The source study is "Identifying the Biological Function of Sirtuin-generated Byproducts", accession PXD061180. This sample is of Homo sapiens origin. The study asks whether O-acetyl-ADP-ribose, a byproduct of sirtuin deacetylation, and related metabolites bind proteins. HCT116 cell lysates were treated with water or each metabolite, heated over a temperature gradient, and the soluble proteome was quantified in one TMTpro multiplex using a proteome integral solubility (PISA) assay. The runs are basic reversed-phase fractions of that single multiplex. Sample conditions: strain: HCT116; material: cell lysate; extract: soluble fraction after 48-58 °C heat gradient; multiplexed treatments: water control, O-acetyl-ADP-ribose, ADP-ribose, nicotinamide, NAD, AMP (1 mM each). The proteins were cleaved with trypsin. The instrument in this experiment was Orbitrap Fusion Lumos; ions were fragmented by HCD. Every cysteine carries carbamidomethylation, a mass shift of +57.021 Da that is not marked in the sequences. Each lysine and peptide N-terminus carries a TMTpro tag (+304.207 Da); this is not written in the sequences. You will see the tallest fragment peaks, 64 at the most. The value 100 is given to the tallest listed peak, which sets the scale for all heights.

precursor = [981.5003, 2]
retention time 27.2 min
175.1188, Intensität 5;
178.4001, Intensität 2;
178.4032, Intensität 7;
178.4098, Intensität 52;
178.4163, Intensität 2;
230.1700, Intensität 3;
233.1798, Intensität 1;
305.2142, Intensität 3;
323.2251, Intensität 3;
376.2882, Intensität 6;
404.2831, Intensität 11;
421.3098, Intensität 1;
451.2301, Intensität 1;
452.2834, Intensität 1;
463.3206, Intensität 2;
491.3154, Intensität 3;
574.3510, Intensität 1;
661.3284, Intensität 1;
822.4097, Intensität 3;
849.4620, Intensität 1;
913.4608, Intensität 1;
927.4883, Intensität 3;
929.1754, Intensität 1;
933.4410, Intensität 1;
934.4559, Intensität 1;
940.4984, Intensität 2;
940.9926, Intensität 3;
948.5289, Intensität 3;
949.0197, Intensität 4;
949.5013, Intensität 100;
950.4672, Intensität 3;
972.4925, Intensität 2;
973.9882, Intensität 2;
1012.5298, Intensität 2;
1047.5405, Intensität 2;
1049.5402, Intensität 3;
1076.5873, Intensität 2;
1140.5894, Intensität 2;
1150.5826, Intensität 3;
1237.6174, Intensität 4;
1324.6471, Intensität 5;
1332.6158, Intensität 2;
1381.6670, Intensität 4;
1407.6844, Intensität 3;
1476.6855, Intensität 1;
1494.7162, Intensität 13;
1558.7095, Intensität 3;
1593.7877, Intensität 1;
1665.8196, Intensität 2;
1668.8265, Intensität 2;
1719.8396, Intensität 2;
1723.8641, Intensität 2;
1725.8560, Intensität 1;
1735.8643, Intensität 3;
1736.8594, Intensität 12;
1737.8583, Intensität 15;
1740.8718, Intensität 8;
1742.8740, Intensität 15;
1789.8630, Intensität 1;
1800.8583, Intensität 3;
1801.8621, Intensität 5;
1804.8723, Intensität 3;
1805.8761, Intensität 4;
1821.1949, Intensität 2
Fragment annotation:
mz,ion
175.1188,y1 +R
451.2301,y3 +FE
822.4097,y7
950.4672,y8 +Q
1049.5402,y9 +V
1150.5826,y10 +T
1237.6174,y11 +S
1324.6471,y12 +S
1558.7095,y14 +SM[+15.9949]
404.2831,b1 +V
491.3154,b2 +S
913.4608,b6
1012.5298,b7 +V
1140.5894,b8 +Q
661.3284,y5-NH3
933.4410,y8-NH3
1407.6844,y13-CH4SO
1494.7162,y14-CH4SO
574.3510,b3-CH4SO
849.4620,b6-CH4SO
948.5289,b7-CH4SO
1076.5873,b8-CH4SO
1381.6670,b11-NH3
376.2882,a1
463.3206,a2
949.5013,prec-CH4SO 2+
972.4925,prec-H2O 2+
305.2142,intact tag
Best match: VSM[+15.9949]SSTVQGSNIFER
Probability correct: 99%
PTMs: oxidation on M3; Chemical formula: C76[13C]7H137N21[15N]2O29S; Theoretical neutral mass: 1960.9849 Da; Precursor error: +0.6 ppm; Matched intensity: 52%; Organism: Homo sapiens; Measured neutral mass: 1960.986 Da; Residues whose order the peaks leave open: G9-I12, F13-E14